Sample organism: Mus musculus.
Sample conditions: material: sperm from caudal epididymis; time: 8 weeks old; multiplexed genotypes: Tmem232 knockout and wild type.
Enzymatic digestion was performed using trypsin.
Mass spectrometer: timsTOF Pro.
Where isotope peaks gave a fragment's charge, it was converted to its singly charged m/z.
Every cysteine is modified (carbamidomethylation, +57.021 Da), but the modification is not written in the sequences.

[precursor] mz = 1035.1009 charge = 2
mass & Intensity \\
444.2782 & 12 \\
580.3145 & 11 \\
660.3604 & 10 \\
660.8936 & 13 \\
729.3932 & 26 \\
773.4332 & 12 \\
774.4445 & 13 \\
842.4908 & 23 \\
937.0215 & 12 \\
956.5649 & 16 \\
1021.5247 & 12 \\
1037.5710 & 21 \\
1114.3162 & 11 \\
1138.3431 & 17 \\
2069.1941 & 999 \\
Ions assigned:
444.28  y4
660.36  y6 +SE
773.43  y7 +I
729.39  b6
842.49  b7 +I
2069.19  p
Peptide: VVECIKIILDLISESPIK (good, 90%)
Formula: C94H165N21O28S
Calculated monoisotopic mass: 2068.1854 Da
Explained intensity: 90%
Bonds covered: 5 of 17
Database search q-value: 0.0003
Organism: Mus musculus
Residues the ladder does not order: V1-K6, I8-L11, S13-E14, S15-K18